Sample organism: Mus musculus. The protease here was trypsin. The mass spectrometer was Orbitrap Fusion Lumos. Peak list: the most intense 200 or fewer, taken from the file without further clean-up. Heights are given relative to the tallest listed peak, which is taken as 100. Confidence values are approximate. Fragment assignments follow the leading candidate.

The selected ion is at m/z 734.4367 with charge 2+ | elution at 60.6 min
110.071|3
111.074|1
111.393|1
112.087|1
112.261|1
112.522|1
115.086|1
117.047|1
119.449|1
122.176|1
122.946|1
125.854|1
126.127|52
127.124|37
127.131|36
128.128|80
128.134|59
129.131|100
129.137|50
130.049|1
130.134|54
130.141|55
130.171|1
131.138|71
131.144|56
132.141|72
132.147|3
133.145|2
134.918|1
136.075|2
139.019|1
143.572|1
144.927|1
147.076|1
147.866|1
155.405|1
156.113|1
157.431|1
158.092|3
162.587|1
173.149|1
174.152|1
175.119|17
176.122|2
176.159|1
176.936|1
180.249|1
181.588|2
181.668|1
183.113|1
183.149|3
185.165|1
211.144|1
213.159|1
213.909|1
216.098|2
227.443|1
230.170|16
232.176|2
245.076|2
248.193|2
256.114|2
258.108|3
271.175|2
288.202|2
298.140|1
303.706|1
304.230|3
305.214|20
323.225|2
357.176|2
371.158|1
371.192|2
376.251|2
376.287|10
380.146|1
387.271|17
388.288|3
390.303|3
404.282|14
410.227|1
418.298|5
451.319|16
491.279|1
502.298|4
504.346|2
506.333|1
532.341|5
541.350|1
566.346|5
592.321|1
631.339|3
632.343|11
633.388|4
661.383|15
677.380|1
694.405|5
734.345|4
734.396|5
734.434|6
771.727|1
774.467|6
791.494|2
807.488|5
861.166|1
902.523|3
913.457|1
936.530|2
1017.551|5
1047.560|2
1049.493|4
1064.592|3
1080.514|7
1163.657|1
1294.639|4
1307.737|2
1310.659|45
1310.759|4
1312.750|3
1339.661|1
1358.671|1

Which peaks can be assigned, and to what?
tag reporter = 126.127, tag reporter = 127.124, tag reporter = 127.131, tag reporter = 128.128, tag reporter = 128.134, tag reporter = 129.131, tag reporter = 129.137, tag reporter = 130.134, tag reporter = 130.141, tag reporter = 131.138, tag reporter = 131.144, tag reporter = 132.141, tag reporter = 132.147, tag reporter = 133.145, cleaved tag = 305.214, LQD internal = 357.176, QEL internal = 371.192, a1 = 376.287, b1 = 404.282, y1 = 451.319, a2 = 504.346, b2 = 532.341, y2 = 566.346, a3 = 633.388, b3 = 661.383, y3-NH3 = 677.380, y3 = 694.405, parent^2 = 734.434, b4 = 774.467, y4 = 807.488, b5 = 902.523, y5 = 936.530, b6 = 1017.551, y6-NH3 = 1047.560, y6 = 1064.592

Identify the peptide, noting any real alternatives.
(tmtpro)-VQELQDK(tmtpro)
ID confidence: secure

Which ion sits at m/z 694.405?
What appears at m/z 694.405 is y3, namely the last 3 residues (QDK), charge 1+.

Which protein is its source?
Apolipoprotein A-I (APOA1, P15497, Bos taurus), residues 157 to 163.